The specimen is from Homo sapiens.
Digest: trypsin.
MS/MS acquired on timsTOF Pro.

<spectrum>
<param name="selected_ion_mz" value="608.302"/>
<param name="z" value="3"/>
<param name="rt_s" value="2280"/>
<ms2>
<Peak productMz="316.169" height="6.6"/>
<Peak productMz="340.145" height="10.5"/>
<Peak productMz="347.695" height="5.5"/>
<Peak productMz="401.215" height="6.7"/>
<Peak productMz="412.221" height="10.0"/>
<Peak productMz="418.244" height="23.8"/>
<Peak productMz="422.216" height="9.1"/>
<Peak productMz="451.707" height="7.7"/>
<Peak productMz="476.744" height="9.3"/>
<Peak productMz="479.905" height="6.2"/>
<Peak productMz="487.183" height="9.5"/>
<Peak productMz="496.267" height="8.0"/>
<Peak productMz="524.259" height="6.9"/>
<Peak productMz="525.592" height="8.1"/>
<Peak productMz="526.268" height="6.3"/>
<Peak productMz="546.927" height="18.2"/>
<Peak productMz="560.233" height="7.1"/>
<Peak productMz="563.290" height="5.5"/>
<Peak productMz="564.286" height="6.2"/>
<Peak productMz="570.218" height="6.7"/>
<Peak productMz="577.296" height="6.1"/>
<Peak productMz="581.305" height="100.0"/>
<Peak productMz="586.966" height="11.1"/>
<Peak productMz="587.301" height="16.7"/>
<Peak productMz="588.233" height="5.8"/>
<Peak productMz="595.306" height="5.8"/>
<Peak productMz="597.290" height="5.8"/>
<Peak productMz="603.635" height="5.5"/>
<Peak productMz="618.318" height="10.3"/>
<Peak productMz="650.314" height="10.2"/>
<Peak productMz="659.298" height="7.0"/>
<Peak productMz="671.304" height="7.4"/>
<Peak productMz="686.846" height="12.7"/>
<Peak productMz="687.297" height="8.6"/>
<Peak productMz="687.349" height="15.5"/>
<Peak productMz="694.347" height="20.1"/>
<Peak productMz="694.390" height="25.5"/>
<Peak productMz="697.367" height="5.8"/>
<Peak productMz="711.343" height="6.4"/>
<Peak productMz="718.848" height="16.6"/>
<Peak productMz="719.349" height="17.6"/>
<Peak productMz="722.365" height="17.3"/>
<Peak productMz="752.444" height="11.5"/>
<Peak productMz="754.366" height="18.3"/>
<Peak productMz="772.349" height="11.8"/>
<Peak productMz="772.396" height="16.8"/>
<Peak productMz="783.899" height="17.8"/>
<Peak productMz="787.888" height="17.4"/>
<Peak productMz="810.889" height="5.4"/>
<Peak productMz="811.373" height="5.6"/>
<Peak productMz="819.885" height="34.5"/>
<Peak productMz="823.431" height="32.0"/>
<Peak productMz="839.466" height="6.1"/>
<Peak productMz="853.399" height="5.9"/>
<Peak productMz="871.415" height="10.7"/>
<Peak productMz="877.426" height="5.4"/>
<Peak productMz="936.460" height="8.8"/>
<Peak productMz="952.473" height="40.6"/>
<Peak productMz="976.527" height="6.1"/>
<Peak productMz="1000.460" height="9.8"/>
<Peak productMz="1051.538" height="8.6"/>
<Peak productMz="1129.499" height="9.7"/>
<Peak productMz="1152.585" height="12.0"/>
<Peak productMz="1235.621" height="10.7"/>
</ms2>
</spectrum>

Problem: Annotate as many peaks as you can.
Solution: 418.244 (y3 +KDR), 581.305 (y4 +Y), 694.390 (y5 +I), 347.695 (y5 2+), 823.431 (y6 +E), 412.221 (y6 2+), 952.473 (y7 +E), 476.744 (y7 2+), 1051.538 (y8 +V), 526.268 (y8 2+), 1152.585 (y9 +T), 650.314 (y10 2+ +M[Oxidation]), 718.848 (y11 2+ +H), 754.366 (y12 2+ +A), 819.885 (y13 2+ +M), 546.927 (y13 3+), 316.169 (b3 +AIM), 524.259 (b5 +AH), 671.304 (b6 +M[Oxidation]), 772.349 (b7 +T), 871.415 (b8 +V), 1000.460 (b9 +E), 1129.499 (b10 +E), 401.215 (y3-NH3), 563.290 (y4-H2O), 564.286 (y4-NH3), 1235.621 (y10-CH4SO), 618.318 (y10-CH4SO 2+), 686.846 (y11-CH4SO 2+), 722.365 (y12-CH4SO 2+), 787.888 (y13-CH4SO 2+), 810.889 (y13-H2O 2+), 811.373 (y13-NH3 2+), 853.399 (b8-H2O), 936.460 (b9-CH4SO), 496.267 (a5), 586.966 (precursor-CH4SO 3+), 340.145 (int(MAH)), 487.183 (int(MAHM[Oxidation])), 587.301 (precursor-CH4SO 3+ M+1), 687.349 (y11-CH4SO 2+ M+1), 719.349 (y11 2+ M+1)

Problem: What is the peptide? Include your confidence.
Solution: AIMAHM[Oxidation]TVEEIYKDR, probability 99%